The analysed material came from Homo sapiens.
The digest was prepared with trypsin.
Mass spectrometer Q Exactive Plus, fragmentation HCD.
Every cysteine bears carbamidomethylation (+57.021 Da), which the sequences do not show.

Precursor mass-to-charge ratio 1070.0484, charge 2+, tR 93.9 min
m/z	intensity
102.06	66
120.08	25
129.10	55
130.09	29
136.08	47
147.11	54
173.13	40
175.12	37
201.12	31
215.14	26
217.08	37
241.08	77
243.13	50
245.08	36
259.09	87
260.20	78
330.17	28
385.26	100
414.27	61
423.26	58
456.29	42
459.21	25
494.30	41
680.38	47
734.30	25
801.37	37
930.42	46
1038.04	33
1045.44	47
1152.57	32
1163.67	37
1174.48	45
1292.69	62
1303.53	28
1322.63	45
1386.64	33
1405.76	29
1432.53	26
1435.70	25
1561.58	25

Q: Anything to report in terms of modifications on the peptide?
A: Yes, the peptide has oxidation on M5.

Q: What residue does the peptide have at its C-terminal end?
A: Lysine (K).

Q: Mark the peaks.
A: imm(E) (102.06) | y1-H2O+ (129.10) | y1-NH3+ (130.09) | imm(Y) (136.08) | y1+ (147.11) | b2+ (217.08) | y2+ (260.20) | b3+ (330.17) | y3+ (423.26) | b4+ (459.21) | y4+ (494.30) | b6+ (734.30) | y10+ (1163.67) | b12-NH3+ (1386.64)

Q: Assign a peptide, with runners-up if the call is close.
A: TDLEM[Oxidation]QIEGLKEELAYLK
Estimated probability: 99%